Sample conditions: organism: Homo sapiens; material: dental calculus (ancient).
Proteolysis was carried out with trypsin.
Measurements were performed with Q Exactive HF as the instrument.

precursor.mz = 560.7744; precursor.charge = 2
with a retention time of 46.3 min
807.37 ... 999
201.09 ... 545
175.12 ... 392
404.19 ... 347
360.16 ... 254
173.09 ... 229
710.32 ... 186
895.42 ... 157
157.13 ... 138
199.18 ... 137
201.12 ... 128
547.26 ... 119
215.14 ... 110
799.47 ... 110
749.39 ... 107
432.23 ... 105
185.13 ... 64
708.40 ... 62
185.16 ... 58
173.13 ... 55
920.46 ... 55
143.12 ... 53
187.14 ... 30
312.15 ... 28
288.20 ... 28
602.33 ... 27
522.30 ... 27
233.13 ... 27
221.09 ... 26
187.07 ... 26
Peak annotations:
| m/z | ion |
|---|---|
| 175.12 | y_1 |
| 432.23 | y_3 |
| 547.26 | y_4 |
| 710.32 | y_5 |
| 807.37 | y_6 |
| 404.19 | y_6^2 |
| 920.46 | y_7 |
| 201.09 | b_2 |
| 173.09 | a_2 |
| 187.07 | int(DA) |
Candidate: AELPYDAWR
Estimated confidence: confident, 99%
Close rivals: n/a
Molecular formula: C52H73N13O15 | Calculated monoisotopic mass: 1119.5349 Da | Precursor mass error: -0.6 ppm | Intensity explained: 65% | Bond coverage: 6 of 8 | Neutral mass: 1119.534 Da | Order not shown by the fragments: A1-E2, A7-W8